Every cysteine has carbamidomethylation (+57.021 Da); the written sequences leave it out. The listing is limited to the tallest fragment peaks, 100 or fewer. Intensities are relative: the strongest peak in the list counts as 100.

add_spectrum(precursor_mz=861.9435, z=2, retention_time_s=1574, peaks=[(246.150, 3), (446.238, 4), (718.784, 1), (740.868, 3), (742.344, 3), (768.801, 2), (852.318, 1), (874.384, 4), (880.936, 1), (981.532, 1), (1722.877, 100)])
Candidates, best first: {"AEAAENRPLPIDAEAR": "60%"}
Peak assignments: 446.238 = y4 | 742.344 = b7 | 981.532 = y9 | 1722.877 = prec

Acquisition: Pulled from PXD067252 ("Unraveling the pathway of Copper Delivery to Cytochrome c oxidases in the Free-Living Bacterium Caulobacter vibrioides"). Derived from Caulobacter vibrioides NA1000. Sample conditions: strain: NA1000; material: whole cells. Protein digestion was performed with trypsin. MS used: timsTOF Pro.